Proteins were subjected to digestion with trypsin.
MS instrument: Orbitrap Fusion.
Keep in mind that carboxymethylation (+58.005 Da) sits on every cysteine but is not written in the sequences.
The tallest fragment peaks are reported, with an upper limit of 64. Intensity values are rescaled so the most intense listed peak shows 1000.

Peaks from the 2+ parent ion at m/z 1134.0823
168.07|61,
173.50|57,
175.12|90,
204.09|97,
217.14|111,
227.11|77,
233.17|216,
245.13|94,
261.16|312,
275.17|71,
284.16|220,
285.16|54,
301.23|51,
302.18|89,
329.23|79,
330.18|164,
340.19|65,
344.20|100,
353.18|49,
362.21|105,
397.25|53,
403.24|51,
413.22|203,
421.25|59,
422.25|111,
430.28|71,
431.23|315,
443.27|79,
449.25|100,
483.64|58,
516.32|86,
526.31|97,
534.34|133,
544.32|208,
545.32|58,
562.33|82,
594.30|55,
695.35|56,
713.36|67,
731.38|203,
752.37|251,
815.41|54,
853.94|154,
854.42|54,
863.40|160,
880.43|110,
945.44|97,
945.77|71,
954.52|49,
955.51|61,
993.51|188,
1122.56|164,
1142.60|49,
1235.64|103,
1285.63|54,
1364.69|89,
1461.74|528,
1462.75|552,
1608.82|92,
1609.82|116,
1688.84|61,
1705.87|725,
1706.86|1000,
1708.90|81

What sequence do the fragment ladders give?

The precursor ion (m/z 1134.0823, charge 2+) has a neutral mass of 2266.150 Da.

Series: y; read from: C-terminus; start: water plus a proton (19.018):
y2 275.17: +256.15 = a gap (could be K + Q, in either order)
y3 422.25: +147.08 = F
y5 594.30: +172.05 = a gap (could be D + G, in either order)
y6 695.35: +101.05 = T
y7 752.37: +57.02 = G
y8 880.43: +128.06 = Q
y9 993.51: +113.08 = L/I
y10 1122.56: +129.05 = E
y11 1235.64: +113.08 = L/I
y12 1364.69: +129.05 = E
y13 1461.74: +97.05 = P
y14 1608.82: +147.08 = F
y15 1705.87: +97.05 = P
From the last y ion to the whole peptide (MH+): 561.29 = a gap that this step does not resolve

The b series goes from the N-terminus, and its starting value is a proton (1.007):
b2 261.16: +260.15 = a gap (could be F + L/I, in either order)
b3 362.21: +101.05 = T
b4 449.25: +87.04 = S
b5 562.33: +113.08 = L/I

These steps get as far as {260.15}TSLPFPELELQGT{172.05}F{256.15}, leaving the gaps open. Any L could be I.

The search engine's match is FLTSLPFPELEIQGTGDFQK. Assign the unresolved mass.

260.15 Da is FL, whose residues add up to 260.152.
172.05 Da is GD, whose residues add up to 172.048.
256.15 Da is QK, whose residues add up to 256.154.
Total: 2266.152 Da calculated, 2266.150 Da from the precursor.

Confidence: near certain
Fragment annotation: 217.14 = internal-PF-CO | 227.11 = internal-PE | 233.17 = a2 | 245.13 = internal-PF | 261.16 = b2 | 275.17 = y2 | 284.16 = internal-LTS-H2O | 302.18 = internal-LTS | 340.19 = internal-PEL | 344.20 = b3-H2O | 362.21 = b3 | 421.25 = a4 | 422.25 = y3 | 431.23 = b4-H2O | 449.25 = b4 | 534.34 = a5 | 544.32 = b5-H2O | 562.33 = b5 | 594.30 = y5 | 695.35 = y6 | 713.36 = internal-PFPELE | 731.38 = y13++ | 752.37 = y7 | 863.40 = y8-NH3 | 880.43 = y8 | 993.51 = y9 | 1122.56 = y10 | 1235.64 = y11 | 1364.69 = y12 | 1461.74 = y13 | 1462.75 = y13 iso1 | 1608.82 = y14 | 1609.82 = y14 iso1 | 1688.84 = y15-NH3 | 1705.87 = y15 | 1706.86 = y15 iso1